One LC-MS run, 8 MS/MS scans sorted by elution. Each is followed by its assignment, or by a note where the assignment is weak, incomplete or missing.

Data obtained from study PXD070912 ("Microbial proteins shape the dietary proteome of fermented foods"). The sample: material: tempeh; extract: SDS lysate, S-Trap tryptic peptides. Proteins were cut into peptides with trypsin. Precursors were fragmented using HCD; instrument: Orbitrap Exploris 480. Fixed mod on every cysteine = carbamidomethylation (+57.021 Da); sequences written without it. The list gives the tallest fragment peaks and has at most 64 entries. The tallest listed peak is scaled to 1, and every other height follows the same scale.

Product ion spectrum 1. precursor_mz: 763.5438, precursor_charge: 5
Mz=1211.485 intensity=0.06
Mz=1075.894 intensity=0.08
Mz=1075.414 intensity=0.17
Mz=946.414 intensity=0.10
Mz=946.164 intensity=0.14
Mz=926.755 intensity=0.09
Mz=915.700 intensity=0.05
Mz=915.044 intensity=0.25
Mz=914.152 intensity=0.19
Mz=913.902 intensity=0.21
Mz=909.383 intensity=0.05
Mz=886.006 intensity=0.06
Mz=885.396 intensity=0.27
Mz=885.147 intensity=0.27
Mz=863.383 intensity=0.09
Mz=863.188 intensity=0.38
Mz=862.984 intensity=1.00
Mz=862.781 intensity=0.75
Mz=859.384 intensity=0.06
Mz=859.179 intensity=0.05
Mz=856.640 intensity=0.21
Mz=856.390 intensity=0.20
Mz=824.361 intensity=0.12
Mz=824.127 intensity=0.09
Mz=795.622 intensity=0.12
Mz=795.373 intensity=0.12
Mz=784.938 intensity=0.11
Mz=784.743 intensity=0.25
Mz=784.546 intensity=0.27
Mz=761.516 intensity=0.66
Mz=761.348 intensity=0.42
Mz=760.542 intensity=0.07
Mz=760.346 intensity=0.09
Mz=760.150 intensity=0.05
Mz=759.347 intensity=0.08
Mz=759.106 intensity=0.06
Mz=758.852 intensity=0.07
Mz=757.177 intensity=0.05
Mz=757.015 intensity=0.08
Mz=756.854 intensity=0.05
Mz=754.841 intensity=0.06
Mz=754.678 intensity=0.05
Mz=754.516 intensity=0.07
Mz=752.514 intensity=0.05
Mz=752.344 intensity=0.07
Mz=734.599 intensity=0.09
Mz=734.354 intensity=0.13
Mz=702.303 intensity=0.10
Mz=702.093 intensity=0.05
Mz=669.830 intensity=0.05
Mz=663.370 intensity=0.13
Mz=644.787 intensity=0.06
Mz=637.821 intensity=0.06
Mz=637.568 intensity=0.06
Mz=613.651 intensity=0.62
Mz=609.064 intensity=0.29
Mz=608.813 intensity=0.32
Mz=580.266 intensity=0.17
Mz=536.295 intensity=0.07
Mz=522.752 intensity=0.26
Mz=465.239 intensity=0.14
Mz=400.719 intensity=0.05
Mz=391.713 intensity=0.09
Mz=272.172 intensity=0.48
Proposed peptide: RPSHGKHEDDEDEDEEEDQPRPDHPPQRPSRP (confidence 90%)
Mass error: +1.7 ppm
Backbone bonds with an ion: 10 of 31
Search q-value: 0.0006
Peak assignments: 272.172: y(2), 391.713: b(7)-H2O^2+, 400.719: b(7)^2+, 465.239: b(8)^2+, 522.752: b(9)^2+, 536.295: y(9)^2+, 580.266: b(10)^2+, 644.787: b(11)^2+, 663.370: b(6), 702.303: b(12)^2+, 915.044: b(23)^3+, 1075.414: b(18)^2+

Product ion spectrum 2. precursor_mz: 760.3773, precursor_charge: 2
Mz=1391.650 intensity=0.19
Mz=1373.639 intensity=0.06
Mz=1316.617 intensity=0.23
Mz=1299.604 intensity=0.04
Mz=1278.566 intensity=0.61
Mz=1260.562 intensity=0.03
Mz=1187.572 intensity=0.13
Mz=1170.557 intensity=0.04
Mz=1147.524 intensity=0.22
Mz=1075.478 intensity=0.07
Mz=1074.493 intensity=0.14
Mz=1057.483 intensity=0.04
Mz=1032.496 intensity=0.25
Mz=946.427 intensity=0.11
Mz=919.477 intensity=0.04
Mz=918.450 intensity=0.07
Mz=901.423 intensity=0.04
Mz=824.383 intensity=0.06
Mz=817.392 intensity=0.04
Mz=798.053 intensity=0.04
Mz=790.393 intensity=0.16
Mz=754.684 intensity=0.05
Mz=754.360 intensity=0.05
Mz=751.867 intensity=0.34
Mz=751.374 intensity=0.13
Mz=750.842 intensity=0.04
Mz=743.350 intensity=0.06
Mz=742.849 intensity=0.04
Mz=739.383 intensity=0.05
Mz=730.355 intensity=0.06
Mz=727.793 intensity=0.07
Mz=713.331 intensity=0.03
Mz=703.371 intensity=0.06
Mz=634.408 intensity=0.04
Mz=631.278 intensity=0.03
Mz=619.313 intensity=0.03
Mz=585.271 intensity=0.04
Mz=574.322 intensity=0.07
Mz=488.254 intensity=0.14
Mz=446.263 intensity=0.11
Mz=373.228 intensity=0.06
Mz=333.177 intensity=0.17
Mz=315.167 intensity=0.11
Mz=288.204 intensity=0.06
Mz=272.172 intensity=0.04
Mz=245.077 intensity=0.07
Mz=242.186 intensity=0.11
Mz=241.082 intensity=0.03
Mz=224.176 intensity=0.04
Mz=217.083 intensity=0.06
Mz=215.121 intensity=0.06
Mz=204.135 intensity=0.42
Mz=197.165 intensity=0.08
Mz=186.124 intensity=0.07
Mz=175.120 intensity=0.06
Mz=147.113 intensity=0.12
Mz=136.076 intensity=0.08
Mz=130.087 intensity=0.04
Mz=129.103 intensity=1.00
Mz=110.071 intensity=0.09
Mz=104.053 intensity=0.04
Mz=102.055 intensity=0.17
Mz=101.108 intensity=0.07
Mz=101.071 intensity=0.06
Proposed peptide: KIMDNQSEQLEGK (confidence 99%)
Mass error: +3.4 ppm
Backbone bonds with an ion: 12 of 12
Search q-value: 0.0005
Peak assignments: 101.071: imm Q, 101.108: a(1), 102.055: imm E, 104.053: imm M, 129.103: y(1)-H2O, 130.087: y(1)-NH3, 147.113: y(1), 186.124: y(2)-H2O, 204.135: y(2), 217.083: int(SE), 224.176: b(2)-H2O, 242.186: b(2), 315.167: y(3)-H2O, 333.177: y(3), 373.228: b(3), 446.263: y(4), 488.254: b(4), 574.322: y(5), 585.271: b(5)-NH3, 631.278: y(11)-NH3^2+, 713.331: b(6)-NH3, 730.355: b(6), 751.374: precursor-H2O^2+, 751.867: precursor-NH3^2+, 790.393: y(7), 817.392: b(7), 901.423: y(8)-NH3, 918.450: y(8), 946.427: b(8), 1032.496: y(9), 1074.493: b(9), 1147.524: y(10), 1170.557: b(10)-NH3, 1187.572: b(10), 1260.562: y(11)-H2O, 1278.566: y(11), 1316.617: b(11), 1373.639: b(12), 1391.650: y(12)

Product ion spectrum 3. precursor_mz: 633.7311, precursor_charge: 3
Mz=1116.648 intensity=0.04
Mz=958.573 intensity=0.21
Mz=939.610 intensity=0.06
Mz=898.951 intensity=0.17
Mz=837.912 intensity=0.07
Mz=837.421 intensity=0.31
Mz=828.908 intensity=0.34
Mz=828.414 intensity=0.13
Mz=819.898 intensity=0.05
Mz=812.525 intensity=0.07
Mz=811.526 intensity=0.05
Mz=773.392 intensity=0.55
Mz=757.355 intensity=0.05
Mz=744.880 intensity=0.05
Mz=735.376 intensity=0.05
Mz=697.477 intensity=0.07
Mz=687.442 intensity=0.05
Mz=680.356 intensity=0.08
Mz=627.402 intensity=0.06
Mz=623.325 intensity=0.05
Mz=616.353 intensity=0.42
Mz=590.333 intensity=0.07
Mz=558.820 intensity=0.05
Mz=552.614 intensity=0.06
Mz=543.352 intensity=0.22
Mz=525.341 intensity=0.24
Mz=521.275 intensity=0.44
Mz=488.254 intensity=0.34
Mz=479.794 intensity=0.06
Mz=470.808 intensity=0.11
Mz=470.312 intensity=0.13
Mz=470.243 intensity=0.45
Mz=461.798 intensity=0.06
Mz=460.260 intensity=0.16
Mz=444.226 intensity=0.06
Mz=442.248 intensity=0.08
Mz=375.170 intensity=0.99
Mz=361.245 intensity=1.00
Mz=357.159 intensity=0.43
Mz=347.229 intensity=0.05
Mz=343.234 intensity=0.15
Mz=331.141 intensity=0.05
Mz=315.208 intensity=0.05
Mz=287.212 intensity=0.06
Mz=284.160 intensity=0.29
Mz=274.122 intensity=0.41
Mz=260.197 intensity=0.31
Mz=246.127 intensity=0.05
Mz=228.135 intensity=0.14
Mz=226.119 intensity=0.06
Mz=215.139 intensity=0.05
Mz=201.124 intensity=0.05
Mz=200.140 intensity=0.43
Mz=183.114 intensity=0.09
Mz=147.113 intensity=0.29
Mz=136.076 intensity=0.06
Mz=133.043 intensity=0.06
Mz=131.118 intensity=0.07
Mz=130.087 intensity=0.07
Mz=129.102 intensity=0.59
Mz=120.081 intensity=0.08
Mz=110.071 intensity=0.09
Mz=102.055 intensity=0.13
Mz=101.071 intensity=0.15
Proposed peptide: RLVLSKNKPLVVQFQK via the M+2 peak (confidence 25%)
Peak assignments: 101.071: imm Q, 120.081: imm F, 129.102: y(1)-H2O, 130.087: y(1)-NH3, 147.113: y(1), 461.798: b(8)-NH3^2+, 470.312: b(8)^2+, 479.794: y(8)^2+, 627.402: precursor-NH3^3+, 697.477: b(6), 811.526: b(7), 812.525: b(7) isotope, 939.610: b(8), 958.573: y(8)

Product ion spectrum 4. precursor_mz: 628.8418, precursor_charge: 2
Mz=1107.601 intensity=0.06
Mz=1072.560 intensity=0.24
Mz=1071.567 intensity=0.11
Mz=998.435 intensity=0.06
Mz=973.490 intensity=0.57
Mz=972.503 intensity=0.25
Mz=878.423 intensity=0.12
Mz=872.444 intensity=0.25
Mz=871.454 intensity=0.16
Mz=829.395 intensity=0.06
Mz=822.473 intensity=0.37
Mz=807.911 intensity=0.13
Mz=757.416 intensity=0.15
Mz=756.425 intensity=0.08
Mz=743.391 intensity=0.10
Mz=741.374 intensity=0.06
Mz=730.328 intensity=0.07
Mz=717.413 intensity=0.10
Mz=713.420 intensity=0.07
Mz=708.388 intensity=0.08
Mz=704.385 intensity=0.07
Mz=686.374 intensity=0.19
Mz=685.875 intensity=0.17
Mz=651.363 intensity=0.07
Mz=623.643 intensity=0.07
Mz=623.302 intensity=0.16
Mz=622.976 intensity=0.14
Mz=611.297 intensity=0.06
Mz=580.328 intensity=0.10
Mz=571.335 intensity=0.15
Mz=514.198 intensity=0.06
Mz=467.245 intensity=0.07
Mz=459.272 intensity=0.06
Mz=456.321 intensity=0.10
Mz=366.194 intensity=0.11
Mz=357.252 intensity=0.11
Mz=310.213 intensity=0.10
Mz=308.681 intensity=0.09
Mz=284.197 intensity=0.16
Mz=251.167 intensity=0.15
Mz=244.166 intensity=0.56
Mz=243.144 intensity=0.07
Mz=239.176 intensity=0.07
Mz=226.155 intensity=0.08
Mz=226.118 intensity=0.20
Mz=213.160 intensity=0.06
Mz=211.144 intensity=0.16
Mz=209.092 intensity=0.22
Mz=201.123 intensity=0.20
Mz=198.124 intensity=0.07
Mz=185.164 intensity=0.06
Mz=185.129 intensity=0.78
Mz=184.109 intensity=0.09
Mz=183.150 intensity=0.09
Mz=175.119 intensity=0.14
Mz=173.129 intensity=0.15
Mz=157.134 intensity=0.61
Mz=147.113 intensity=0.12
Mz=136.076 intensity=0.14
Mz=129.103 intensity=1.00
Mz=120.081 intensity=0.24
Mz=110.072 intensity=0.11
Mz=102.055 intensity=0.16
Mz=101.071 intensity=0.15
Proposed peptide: ALVTDADN[Deamidated]VIPK (confidence 98%)
Mass error: +2.4 ppm
Backbone bonds with an ion: 9 of 11
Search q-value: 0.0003
Peak assignments: 129.103: y(1)-H2O, 147.113: y(1), 157.134: a(2), 185.129: b(2), 226.155: y(2)-H2O, 244.166: y(2), 284.197: b(3), 310.213: int(VIP), 357.252: y(3), 456.321: y(4), 686.374: y(6), 757.416: y(7), 872.444: y(8), 973.490: y(9), 1072.560: y(10)

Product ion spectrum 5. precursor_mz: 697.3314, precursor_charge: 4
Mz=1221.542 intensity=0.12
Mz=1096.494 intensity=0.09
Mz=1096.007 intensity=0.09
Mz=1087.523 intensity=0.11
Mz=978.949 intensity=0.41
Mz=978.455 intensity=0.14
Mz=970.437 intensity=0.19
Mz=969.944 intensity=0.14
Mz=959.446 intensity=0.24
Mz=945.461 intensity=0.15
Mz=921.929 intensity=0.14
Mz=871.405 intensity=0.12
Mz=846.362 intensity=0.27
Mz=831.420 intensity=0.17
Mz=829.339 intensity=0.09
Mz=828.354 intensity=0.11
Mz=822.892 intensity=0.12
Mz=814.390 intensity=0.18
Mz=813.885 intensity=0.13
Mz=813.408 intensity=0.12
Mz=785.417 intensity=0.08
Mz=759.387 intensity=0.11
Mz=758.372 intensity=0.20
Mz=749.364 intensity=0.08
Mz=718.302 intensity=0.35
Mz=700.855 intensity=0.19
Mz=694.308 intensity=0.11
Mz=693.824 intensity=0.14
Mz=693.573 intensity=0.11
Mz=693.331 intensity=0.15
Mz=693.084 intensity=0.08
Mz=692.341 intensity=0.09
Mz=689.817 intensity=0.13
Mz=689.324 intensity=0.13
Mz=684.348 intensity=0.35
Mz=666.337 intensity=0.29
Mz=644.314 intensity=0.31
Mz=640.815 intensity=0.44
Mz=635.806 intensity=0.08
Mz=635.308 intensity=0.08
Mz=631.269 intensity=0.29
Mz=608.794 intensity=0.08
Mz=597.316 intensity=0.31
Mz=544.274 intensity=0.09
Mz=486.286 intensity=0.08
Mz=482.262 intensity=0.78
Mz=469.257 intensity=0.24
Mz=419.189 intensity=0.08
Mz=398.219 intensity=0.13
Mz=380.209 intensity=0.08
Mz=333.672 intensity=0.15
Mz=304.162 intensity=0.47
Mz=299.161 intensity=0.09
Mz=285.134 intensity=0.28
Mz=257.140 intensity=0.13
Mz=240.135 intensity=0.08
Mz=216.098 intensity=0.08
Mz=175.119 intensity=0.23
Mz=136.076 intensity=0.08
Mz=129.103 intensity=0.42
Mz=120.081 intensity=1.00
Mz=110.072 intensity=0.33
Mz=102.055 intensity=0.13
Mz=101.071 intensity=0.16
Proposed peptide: HFLAQSFNT[Dehydrated]NEDIAEKLQSPDDER (confidence 45%); alternatively HFLAQSFNTNED[Dehydrated]IAEKLQSPDDER (confidence 25%); alternatively HFLAQSFNTNE[Dehydrated]DIAEKLQSPDDER (confidence 15%)
Peak assignments, assuming the first: 101.071: imm Q, 102.055: imm E, 110.072: imm H, 120.081: imm F, 175.119: y(1), 216.098: int(QS), 257.140: a(2), 285.134: b(2), 299.161: b(5)^2+, 304.162: y(2), 333.672: b(6)-H2O^2+, 380.209: b(3)-H2O, 398.219: b(3), 419.189: y(3), 469.257: b(4), 544.274: y(9)^2+, 597.316: b(5), 608.794: y(10)^2+, 631.269: y(5), 635.308: y(11)-H2O^2+, 635.806: y(11)-NH3^2+, 644.314: y(11)^2+, 666.337: b(6)-H2O, 684.348: b(6), 692.341: y(12)-NH3^2+, 700.855: y(12)^2+, 718.302: y(6), 749.364: y(13)-H2O^2+, 758.372: y(13)^2+, 813.408: b(7)-H2O, 813.885: y(14)-H2O^2+, 814.390: b(7)-NH3, 822.892: y(14)^2+, 828.354: y(7)-H2O, 829.339: y(7)-NH3, 831.420: b(7), 846.362: y(7), 871.405: b(23)^3+, 945.461: b(8), 959.446: y(8), 969.944: y(17)-NH3^2+, 970.437: y(17)-NH3^2+ isotope, 978.455: y(17)^2+

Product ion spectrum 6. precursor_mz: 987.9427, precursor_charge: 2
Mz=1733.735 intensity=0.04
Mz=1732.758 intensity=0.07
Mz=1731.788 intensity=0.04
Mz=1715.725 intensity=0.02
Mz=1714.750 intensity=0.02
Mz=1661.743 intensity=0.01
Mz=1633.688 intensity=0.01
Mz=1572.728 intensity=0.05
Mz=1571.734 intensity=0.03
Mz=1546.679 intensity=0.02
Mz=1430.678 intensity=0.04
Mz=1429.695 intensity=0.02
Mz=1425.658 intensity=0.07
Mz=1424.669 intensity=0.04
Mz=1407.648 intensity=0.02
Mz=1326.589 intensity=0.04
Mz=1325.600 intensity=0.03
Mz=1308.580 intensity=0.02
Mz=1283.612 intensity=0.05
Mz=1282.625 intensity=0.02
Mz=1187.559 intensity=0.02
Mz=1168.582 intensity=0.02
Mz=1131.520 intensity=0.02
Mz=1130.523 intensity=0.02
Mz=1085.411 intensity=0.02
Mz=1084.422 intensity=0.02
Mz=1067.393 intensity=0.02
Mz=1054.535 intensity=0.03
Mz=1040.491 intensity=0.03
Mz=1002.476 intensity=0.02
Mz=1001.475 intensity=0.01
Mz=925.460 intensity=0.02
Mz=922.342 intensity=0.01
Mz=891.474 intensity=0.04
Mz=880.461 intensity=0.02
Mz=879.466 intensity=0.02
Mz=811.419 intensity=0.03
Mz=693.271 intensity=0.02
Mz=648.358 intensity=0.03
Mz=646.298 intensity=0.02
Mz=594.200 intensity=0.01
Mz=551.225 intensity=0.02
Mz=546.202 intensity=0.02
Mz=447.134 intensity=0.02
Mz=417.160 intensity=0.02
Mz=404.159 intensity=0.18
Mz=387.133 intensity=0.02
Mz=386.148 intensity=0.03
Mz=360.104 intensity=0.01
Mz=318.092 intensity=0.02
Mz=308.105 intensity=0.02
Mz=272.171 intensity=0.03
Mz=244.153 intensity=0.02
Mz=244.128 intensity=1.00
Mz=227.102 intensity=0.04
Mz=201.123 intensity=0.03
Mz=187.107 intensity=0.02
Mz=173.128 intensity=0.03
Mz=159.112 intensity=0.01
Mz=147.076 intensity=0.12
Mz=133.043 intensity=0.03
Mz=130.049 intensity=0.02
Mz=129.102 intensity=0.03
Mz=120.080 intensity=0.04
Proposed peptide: VSDDEFNNYKLVFCPQ (confidence 99%)
Mass error: -6.1 ppm
Backbone bonds with an ion: 12 of 15
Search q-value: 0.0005
Peak assignments: 120.080: imm F, 130.049: y(1)-NH3, 133.043: imm C(cam), 147.076: y(1), 159.112: a(2), 187.107: b(2), 227.102: y(2)-NH3, 244.128: y(2), 308.105: int(FC), 318.092: int(SDD), 360.104: int(DDE), 386.148: y(3)-H2O, 387.133: y(3)-NH3, 404.159: y(3), 417.160: b(4), 447.134: int(SDDE), 546.202: b(5), 551.225: y(4), 693.271: b(6), 891.474: y(7), 1054.535: y(8), 1067.393: b(9)-NH3, 1084.422: b(9), 1168.582: y(9), 1282.625: y(10), 1308.580: b(11)-NH3, 1325.600: b(11), 1407.648: b(12)-NH3, 1424.669: b(12), 1429.695: y(11), 1571.734: b(13), 1572.728: b(13) isotope, 1714.750: b(14)-NH3

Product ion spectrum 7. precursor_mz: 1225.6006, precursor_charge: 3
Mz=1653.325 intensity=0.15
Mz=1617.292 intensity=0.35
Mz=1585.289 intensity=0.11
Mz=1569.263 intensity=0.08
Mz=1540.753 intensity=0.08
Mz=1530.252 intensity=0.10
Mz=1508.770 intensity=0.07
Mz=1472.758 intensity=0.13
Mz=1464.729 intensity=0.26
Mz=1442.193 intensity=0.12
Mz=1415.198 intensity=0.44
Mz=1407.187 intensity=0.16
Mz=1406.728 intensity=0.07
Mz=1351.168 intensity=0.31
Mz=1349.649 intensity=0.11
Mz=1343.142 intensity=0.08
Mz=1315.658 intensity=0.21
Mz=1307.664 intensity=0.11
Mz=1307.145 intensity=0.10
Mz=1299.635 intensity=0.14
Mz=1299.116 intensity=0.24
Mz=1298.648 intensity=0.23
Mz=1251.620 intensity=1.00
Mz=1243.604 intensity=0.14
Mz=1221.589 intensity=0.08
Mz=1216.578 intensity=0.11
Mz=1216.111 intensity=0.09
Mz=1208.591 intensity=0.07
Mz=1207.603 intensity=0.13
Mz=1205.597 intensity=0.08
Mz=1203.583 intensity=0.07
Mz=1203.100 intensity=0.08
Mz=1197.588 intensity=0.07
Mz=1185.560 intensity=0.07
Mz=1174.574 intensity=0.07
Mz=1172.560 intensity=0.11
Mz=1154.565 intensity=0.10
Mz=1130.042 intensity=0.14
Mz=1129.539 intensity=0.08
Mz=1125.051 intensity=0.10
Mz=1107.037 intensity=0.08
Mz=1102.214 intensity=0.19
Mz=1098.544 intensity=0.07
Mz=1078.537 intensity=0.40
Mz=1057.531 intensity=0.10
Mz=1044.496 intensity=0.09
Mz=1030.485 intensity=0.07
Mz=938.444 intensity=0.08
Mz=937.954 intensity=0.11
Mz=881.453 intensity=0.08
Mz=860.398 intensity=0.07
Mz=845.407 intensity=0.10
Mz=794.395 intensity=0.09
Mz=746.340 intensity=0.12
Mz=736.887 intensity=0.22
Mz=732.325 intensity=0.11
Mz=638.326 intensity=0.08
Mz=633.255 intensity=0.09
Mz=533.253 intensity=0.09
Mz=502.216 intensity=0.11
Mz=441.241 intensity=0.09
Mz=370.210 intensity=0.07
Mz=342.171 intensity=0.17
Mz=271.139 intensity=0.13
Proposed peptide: VNGVAPGPVWTPIQPASKPAEM[Oxidation]IQNLGCEVPMN[Deamidated]R (confidence 25%); alternatively VNGVAPGPVWTPIQPASKPAEMIQ[Deamidated]NLGCEVPM[Oxidation]NR (confidence 20%); alternatively VNGVAPGPVWTPIQPASKPAEM[Oxidation]IQN[Deamidated]LGCEVPMNR (confidence 10%)
Peak assignments, assuming the first: 271.139: b(3), 370.210: b(4), 441.241: b(5), 746.340: y(6), 1130.042: y(20)^2+, 1154.565: y(32)^3+, 1185.560: y(21)-NH3^2+, 1299.116: y(23)^2+, 1349.649: y(24)^2+, 1540.753: y(27)^2+, 1569.263: y(28)^2+, 1653.325: y(30)^2+

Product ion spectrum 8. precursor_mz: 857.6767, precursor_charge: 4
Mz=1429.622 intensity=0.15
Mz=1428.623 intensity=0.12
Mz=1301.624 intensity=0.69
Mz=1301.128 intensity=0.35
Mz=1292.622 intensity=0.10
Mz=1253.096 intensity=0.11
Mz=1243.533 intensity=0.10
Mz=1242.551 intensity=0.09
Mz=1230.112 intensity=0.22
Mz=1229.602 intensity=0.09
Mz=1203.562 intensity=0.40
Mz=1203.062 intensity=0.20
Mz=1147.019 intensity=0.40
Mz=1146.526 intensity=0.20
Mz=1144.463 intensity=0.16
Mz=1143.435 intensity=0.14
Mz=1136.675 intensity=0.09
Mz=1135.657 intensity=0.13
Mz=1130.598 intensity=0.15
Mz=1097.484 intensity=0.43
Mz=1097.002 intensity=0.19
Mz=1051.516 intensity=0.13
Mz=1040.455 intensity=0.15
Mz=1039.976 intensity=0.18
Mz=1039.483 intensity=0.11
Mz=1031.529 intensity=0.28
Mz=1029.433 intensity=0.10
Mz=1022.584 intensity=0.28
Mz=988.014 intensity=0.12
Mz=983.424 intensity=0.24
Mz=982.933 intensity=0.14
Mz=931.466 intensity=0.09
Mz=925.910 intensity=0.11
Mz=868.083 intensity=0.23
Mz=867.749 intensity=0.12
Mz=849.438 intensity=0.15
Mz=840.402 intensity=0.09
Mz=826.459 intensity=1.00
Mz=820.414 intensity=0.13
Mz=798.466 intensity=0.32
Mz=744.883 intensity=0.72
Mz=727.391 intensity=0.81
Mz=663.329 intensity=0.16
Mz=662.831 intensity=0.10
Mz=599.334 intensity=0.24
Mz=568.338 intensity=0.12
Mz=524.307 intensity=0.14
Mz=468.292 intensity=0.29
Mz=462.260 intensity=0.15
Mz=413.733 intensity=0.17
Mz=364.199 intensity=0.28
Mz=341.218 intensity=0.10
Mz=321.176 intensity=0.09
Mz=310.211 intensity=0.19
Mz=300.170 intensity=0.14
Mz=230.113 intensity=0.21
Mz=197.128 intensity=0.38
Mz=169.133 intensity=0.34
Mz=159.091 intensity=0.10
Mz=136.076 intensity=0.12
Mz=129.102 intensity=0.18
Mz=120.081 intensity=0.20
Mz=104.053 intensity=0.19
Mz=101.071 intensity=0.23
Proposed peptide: RTPLMQVPVLVDLN[Deamidated]GNHLWVN[Deamidated]CEQQYSSK (confidence 85%)
Mass error: +2.2 ppm
Backbone bonds with an ion: 16 of 28
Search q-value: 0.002
Peak assignments: 101.071: imm Q, 104.053: imm M, 129.102: y(1)-H2O, 136.076: imm Y, 159.091: imm W, 169.133: int(VP-CO), 197.128: int(VP), 300.170: b(5)^2+, 310.211: int(PVL), 321.176: y(3), 364.199: b(6)^2+, 413.733: b(7)^2+, 462.260: b(8)^2+, 468.292: b(4), 524.307: int(PVLVD), 568.338: b(10)^2+, 599.334: b(5), 727.391: b(6), 798.466: a(7), 826.459: b(7), 868.083: y(22)^3+, 925.910: y(15)^2+, 983.424: y(16)^2+, 1022.584: b(9), 1029.433: y(8), 1039.976: y(17)^2+, 1097.484: y(18)^2+, 1135.657: b(10), 1144.463: y(9), 1147.019: y(19)^2+, 1203.562: y(20)^2+, 1243.533: y(10), 1253.096: y(21)^2+, 1292.622: y(22)-H2O^2+, 1301.624: y(22)^2+, 1429.622: y(11)